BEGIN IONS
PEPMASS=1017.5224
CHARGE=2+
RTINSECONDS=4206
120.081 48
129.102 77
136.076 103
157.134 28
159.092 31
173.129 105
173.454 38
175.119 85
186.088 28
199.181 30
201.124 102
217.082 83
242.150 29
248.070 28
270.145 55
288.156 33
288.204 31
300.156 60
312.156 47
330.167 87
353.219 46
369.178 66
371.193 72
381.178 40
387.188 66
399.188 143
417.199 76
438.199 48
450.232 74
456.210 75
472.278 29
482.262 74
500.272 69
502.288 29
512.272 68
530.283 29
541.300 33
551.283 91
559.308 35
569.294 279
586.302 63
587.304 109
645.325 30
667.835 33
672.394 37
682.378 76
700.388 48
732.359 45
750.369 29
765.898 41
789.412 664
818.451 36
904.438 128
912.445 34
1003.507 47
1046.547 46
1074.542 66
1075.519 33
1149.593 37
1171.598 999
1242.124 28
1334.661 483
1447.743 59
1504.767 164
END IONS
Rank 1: Q[Deamidated]ISSLGIYPAVDPLESTSR
Estimated confidence: 99%
Molecular formula: C89H144N22O32
Bonds covered: 12 of 18
Precursor neutral mass: 2033.030 Da
Fragment matches: 1171.598: y11 | 789.412: y7 | 1334.661: y12 | 569.294: b6-H2O | 1504.767: y14 | 399.188: b4-H2O | 904.438: y8 | 587.304: b6 | 173.129: int. IS-CO | 136.076: imm Y | 201.124: int. IS | 330.167: b3 | 175.119: y1 | 217.082: int. ES | 682.378: b7-H2O | 417.199: b4 | 450.232: y4 | 512.272: b5-H2O | 1074.542: y10 | 586.302: y11++ | 1447.743: y13 | 270.145: int. ISS-H2O | 700.388: b7 | 1003.507: y9 | 312.156: b3-H2O | 672.394: a7 | 559.308: a6 | 667.835: y12++ | 288.156: int. ISS | 502.288: a5 | 530.283: b5

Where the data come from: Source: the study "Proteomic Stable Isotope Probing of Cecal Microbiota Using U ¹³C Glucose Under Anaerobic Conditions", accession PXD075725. Recorded for this sample: organism: mouse cecal microbiota; treatment: 100% U-13C glucose labelling; medium: deoxygenated M9 medium with 0.3 g/L sodium thioglycolate; setting: anaerobic incubation. Enzyme: trypsin. MS/MS on Orbitrap Fusion Lumos, fragmentation by HCD.